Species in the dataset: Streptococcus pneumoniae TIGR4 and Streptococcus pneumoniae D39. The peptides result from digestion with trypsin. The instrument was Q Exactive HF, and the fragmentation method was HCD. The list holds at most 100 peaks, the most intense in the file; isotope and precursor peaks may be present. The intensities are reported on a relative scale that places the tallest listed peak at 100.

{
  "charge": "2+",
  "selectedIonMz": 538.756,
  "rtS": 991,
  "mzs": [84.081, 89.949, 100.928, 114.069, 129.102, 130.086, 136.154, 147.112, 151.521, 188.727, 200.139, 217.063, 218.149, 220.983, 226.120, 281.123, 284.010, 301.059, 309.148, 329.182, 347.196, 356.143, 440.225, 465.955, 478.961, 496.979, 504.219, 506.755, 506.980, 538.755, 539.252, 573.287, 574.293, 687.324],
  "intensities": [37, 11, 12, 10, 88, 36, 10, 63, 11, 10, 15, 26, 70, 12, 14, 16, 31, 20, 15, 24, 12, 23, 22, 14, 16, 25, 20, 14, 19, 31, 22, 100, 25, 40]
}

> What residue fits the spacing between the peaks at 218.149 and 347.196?
They sit 129.047 apart, and that matches glutamate (E) (residue mass 129.043).

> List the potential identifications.
M[Oxidation]NKNPEEAK 99%

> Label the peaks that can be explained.
84.081 imm(K-NH3), 129.102 y1-H2O, 130.086 y1-NH3, 147.112 y1, 200.139 y2-H2O, 218.149 y2, 329.182 y3-H2O, 347.196 y3, 356.143 internal PEE, 440.225 b4-CH4SO, 504.219 b4, 506.755 precursor-CH4SO++, 538.755 precursor++, 539.252 precursor++ iso1, 573.287 y5, 574.293 y5 iso1, 687.324 y6

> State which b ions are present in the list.
b4.

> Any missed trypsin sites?
Yes: after K3 (1 in all).